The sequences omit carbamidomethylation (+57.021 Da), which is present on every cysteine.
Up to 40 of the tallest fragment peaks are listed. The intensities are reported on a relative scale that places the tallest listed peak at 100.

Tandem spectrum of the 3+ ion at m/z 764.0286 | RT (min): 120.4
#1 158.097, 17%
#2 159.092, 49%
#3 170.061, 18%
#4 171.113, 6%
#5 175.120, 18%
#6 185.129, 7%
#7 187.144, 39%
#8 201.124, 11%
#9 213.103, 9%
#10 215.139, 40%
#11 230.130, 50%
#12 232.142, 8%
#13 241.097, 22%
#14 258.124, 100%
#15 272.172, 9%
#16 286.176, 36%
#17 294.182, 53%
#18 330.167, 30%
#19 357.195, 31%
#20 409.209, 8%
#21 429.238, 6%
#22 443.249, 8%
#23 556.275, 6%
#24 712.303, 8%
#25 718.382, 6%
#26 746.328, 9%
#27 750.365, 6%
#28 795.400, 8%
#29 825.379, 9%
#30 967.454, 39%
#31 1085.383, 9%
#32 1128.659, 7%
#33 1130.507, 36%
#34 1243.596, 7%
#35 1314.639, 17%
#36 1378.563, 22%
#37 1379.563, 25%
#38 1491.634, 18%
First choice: WAVLTDILGDEDHLGDMDFK
Match probability: 90%
Formula: C102H152N24O34S; Theoretical neutral mass: 2289.0623 Da; Precursor error: +0.7 ppm; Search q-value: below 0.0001; Order not fixed by the main ion series: W1-A2, L4-I7, G9-H13, G15-M17, F19-K20
Fragment annotation: 294.182: y2 | 409.209: y3 | 712.303: y6 | 825.379: y7 | 1378.563: y12 | 1491.634: y13 | 746.328: y13^2 | 967.454: y17^2 | 258.124: b2 | 357.195: b3 | 230.130: a2 | 171.113: internal-AV | 187.144: internal-LT-CO | 215.139: internal-LT | 330.167: internal-LTD | 429.238: internal-VLTD | 443.249: internal-LTDI | 159.092: immonium W | 1379.563: y12 iso1

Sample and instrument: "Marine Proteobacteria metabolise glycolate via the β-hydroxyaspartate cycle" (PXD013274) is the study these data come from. The sample under study is from Paracoccus denitrificans PD1222. Sample details: strain: PD1222; material: cells; time: mid-exponential phase; extract: SDS lysate, tryptic peptides (SP3). Digestion: trypsin. Instrument for these spectra: Q Exactive.